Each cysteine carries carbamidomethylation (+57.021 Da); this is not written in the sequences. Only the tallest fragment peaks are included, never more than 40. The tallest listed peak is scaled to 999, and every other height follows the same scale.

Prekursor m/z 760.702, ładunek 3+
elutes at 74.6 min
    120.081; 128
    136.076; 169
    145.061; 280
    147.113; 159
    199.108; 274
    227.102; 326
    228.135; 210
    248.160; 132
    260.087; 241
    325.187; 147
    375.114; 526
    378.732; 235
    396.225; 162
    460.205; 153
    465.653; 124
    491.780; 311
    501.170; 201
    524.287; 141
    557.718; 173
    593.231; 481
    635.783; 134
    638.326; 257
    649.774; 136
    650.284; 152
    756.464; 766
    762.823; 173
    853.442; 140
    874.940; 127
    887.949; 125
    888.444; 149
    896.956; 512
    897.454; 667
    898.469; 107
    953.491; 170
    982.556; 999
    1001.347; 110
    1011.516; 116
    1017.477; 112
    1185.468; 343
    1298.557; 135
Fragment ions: 147.113 -> y1 +K; 248.160 -> y2 +T; 756.464 -> y7; 378.732 -> y7 2+; 982.556 -> y9 +PE; 491.780 -> y9 2+; 853.442 -> y16 2+; 896.956 -> y17 2+ +S; 953.491 -> y18 2+ +I; 145.061 -> b2 +SG; 260.087 -> b3 +D; 375.114 -> b4 +D; 1001.347 -> b10; 1185.468 -> b12 +LA; 1298.557 -> b13 +L; 887.949 -> y17-H2O 2+; 888.444 -> y17-NH3 2+; 199.108 -> int. PE-CO; 227.102 -> int. PE; 228.135 -> int. VQ; 325.187 -> int. PVQ; 396.225 -> int. PVQA; 897.454 -> y17 2+ iso1
Proposed peptide: SGDDISTTDALALPEPVQALTK plus a calcium ion in place of two protons (+37.947 Da), site not determined
Probability: 0.90
Protein: Cell wall mannoprotein 1 (AO090011000119, Q2U193)
Residues: 77-98

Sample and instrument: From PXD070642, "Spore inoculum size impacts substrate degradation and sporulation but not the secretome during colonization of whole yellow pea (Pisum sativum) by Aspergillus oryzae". Organisms in this study: Lathyrus oleraceus and Aspergillus oryzae RIB40. The study asks how spore inoculum size affects solid-state fermentation of whole yellow pea by Aspergillus oryzae, grown for 7 days. Aqueous extracts of colonized peas from different inoculum sizes were compared by secretome proteomics, alongside enzyme assays, colonization, biomass loss and sporulation. Aqueous extracts of colonized peas; SDC lysis, TCEP/CAA reduction-alkylation, Lys-C/trypsin digestion, C18 cleanup; nanoLC C18 85 min gradient, Orbitrap Exploris 480 DDA HCD, technical triplicates. Protease: trypsin. Instrument for these spectra: Orbitrap Exploris 480.